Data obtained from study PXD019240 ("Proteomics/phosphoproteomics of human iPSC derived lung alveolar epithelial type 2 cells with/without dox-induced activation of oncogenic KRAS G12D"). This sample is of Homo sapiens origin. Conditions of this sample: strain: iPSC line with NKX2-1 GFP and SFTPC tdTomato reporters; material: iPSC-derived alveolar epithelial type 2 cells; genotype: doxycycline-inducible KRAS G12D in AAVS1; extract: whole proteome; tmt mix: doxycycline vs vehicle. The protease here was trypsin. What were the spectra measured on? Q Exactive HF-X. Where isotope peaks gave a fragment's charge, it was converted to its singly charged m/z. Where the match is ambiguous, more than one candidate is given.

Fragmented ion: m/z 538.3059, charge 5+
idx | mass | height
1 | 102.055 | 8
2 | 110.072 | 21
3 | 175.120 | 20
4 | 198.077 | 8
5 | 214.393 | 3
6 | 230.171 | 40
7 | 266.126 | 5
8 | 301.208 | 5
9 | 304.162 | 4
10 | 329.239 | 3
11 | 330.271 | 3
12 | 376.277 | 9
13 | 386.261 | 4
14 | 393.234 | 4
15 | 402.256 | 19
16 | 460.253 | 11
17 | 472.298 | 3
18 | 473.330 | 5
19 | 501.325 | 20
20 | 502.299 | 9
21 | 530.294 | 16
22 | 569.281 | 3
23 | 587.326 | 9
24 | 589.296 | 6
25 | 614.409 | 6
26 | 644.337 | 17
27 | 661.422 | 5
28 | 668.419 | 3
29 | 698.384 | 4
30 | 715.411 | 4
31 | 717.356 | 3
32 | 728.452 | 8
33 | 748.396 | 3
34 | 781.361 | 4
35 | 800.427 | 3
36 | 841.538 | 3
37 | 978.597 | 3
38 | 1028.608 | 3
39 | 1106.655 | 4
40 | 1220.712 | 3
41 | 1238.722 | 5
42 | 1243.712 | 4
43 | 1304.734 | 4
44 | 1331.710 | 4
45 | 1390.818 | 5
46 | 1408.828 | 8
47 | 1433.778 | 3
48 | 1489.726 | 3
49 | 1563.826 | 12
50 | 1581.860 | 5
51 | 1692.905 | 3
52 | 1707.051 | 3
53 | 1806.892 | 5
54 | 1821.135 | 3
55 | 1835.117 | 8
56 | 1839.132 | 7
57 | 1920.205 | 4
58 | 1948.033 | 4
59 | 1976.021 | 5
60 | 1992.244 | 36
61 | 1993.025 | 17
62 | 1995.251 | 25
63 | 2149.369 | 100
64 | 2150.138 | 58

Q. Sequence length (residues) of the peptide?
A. Length: 19 residues.

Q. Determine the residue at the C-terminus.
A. The residue is arginine (R).

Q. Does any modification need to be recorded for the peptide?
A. Yes (a TMT 6/10/11-plex tag on the N-terminus and a TMT 6/10/11-plex tag on K11).

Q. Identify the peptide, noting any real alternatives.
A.
  [TMT6plex]-ATVLNLHQHLK[TMT6plex]QEQEGVER [0.99]

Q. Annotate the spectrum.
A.
175.120,y1
304.162,y2
460.253,y4
589.296,y5
717.356,y6
1331.710,y9
1581.860,y11
301.208,b1
402.256,b2
501.325,b3
614.409,b4
728.452,b5
841.538,b6
978.597,b7
1106.655,b8
1243.712,b9
1692.905,y12-NH3
473.330,a3
102.055,imm. E
110.072,imm. H
230.171,intact tag

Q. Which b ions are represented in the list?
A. b1, b2, b3, b4, b5, b6, b7, b8 and b9.